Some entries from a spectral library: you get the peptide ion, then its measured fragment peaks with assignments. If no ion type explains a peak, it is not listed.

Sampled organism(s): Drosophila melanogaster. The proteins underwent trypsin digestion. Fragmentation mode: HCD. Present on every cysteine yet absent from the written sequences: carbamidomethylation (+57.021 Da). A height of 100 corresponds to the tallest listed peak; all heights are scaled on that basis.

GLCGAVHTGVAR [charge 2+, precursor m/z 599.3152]
110.072 5 imm(H)
133.044 61 imm(C(cam))
143.119 43 a2
171.114 16 b2
175.120 13 y1
218.060 9 internal CG
229.131 3 y2-17
239.115 3 internal HT
246.157 8 y2
289.098 29 internal CGA
320.681 5 y6^2
331.145 11 b3
360.172 6 a4
388.167 10 b4
402.248 22 y4
431.209 19 a5
434.244 7 y9^2
459.204 17 b5
503.296 42 y5
505.256 9 y10-18^2
505.750 8 y10-17^2
514.261 37 y10^2
530.279 7 a6
558.272 4 b6
590.308 5 p-18^2
622.343 8 y6-18
623.335 4 y6-17
640.356 100 y6
739.424 52 y7
810.463 20 y8
850.458 4 y9-17
853.403 3 b9
867.483 81 y9
952.467 3 b10
1010.493 4 y10-17
1027.516 43 y10
Probability: 99%

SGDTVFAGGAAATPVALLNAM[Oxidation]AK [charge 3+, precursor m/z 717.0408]
120.081 31 imm(F)
129.103 21 y1-18
145.062 12 b2
145.098 14 internal AT-28
147.113 19 y1
155.082 21 internal AT-18
169.134 69 internal PV-28
173.093 13 internal AT
186.088 16 internal NA
197.129 48 internal PV
201.124 12 y2-17
218.151 14 y2
257.126 17 internal AGGA
260.089 27 b3
268.167 47 internal PVA
301.188 11 y3-64
343.126 43 b4-18
361.137 30 b4
365.187 18 y3
381.251 14 internal PVAL
432.210 13 a5
436.225 25 y4
442.195 46 b5-18
460.206 28 b5
486.270 22 y5-64
522.301 20 y10^2
550.268 60 y5
589.264 11 b6-18
599.355 32 y6-64
663.356 65 y6
678.311 16 b7
712.439 27 y7-64
776.442 50 y7
783.478 49 y8-64
845.381 11 b10-18
847.475 100 y8
863.392 23 b10
882.546 11 y9-64
934.429 23 b11
946.546 17 y9
979.599 55 y10-64
1005.470 12 b12
1043.597 87 y10
1088.499 23 b13-18
1106.515 10 b13
1144.642 11 y11
Probability: 99%

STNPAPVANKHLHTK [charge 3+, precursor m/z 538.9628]
110.072 16 imm(H)
116.071 63 y2-17^2
129.103 100 y1-18
130.087 29 y1-17
147.113 61 y1
161.093 48 a2
171.077 52 b2-18
189.088 37 b2
248.162 20 y2
285.120 15 b3-18
385.223 17 y3
572.836 59 y10^2
635.367 33 y5
656.883 28 y12^2
948.542 40 y8
1144.669 60 y10
Probability: 99%

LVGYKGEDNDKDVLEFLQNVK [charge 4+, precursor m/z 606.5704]
102.056 10 imm(E)
120.082 72 imm(F)
129.103 82 y1-18
130.087 8 y1-17
136.076 23 imm(Y)
147.113 20 y1
185.166 100 a2
193.099 17 internal GY-28
213.161 30 b2
215.103 7 internal DV
215.140 7 internal LE-28
221.092 7 internal GY
242.151 8 internal LQ
243.135 9 internal LE
246.182 7 y2
292.167 5 internal YK
342.179 5 internal QNV
356.195 7 internal LQN
360.225 17 y3
470.274 9 y4-18
471.258 16 y4-17
488.285 34 y4
601.371 33 y5
748.438 39 y6
838.418 6 b15^2
859.465 6 y7-18
877.483 38 y7
990.564 17 y8
1091.513 5 b10
Probability: 99%

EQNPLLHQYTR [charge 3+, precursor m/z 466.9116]
102.056 86 a1
110.072 54 imm(H)
136.076 94 imm(Y)
158.093 13 y1-17
175.120 79 y1
240.099 44 b2-18
241.083 21 b2-17
258.110 14 b2
325.189 17 internal NPL
352.679 24 y5^2
354.142 16 b3-18
409.222 33 y6^2
439.231 17 y3
514.289 42 y8^2
567.291 59 y4
571.313 14 y9^2
704.349 100 y5
817.436 69 y6
930.516 22 y7
Probability: 99%